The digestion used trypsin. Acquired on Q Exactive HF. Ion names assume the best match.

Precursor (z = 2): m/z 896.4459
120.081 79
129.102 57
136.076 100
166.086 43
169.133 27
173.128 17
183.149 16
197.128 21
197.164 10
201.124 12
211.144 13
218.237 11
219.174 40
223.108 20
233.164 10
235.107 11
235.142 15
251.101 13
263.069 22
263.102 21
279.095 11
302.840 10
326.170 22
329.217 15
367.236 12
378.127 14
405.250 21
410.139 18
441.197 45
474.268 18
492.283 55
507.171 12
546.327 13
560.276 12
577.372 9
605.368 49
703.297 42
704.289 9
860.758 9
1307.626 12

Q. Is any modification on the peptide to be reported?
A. Nope.

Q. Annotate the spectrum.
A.
y1	166.086
y2	223.108
b2	201.124
b3	329.217
b4	492.283
b5	605.368
b11	1307.626
b4-18	474.268
a2	173.128
a5	577.372
internal-PV-28	169.133
internal-IP-28	183.149
internal-PV	197.128
internal-IP	211.144
internal-DF-28	235.107
internal-DY-28	251.101
internal-DF	263.102
internal-DY	279.095
internal-PVE	326.170
internal-DFD	378.127
internal-LKY	405.250
internal-PVED	441.197
internal-EDFD	507.171
internal-PVEDFD	703.297
F immonium	120.081
Y immonium	136.076

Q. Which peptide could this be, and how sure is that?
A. SLKYIPVEDFDYVGF
How sure: 99%

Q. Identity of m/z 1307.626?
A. Assignment for m/z 1307.626: b11, i.e. the first 11 residues (SLKYIPVEDFD), charge 1+.